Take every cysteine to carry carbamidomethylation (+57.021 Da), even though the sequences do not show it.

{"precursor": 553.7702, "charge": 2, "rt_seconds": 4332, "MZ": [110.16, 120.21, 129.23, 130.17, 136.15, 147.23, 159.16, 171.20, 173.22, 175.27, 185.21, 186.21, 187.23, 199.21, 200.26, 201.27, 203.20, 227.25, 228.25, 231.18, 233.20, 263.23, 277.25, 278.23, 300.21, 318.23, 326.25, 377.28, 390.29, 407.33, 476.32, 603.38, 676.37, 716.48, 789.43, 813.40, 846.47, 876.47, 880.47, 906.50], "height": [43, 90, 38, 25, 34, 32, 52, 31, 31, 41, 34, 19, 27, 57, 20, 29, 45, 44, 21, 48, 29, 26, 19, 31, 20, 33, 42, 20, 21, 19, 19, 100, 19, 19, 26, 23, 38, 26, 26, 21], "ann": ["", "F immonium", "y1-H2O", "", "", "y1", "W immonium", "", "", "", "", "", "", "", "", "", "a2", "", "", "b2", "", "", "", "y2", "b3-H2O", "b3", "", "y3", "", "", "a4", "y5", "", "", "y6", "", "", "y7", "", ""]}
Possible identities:
1) [Delta:H(2)C(2)]-FGSWPEVMK (confidence 0.85)
2) none of these (confidence 0.15)
Modified residues: an acetaldehyde adduct on the N-terminus | Error: -0.7 ppm | Observed mass: 1105.526 Da

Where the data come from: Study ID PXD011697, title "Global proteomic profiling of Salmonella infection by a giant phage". Proteins were digested with trypsin. Measurements were performed with Orbitrap Fusion Lumos as the instrument. Fragments were measured at unit resolution, so match them within 0.5 m/z.